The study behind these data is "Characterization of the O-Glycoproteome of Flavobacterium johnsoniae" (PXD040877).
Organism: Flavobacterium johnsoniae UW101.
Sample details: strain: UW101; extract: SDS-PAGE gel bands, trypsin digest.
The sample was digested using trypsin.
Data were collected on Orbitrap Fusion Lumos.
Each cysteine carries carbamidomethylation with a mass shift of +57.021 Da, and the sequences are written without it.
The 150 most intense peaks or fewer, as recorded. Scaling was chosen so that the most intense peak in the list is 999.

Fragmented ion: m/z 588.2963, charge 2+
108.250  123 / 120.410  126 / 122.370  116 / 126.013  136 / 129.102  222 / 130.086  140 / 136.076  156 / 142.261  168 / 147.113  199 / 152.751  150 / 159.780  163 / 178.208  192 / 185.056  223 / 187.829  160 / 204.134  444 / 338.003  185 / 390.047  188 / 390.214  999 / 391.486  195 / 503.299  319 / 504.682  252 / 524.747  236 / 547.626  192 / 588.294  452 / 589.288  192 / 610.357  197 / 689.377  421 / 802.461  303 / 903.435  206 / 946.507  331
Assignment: NDGSLWIWGK 99%
Formula: C55H78N14O15 | Precursor error: +0.8 ppm | Bonds covered: 7 of 9 | Protein: Regulator of chromosome condensation, RCC1 (Fjoh_1189, A5FKP6) | Precursor neutral mass: 1174.578 Da | Order not shown by the fragments: N1-D2, G3-S4
Assigned peaks: y1-H2O (129.102) | y1-NH3 (130.086) | y1 (147.113) | y2 (204.134) | y3 (390.214) | y4 (503.299) | precursor++ (588.294) | y5 (689.377) | y6 (802.461) | y8 (946.507)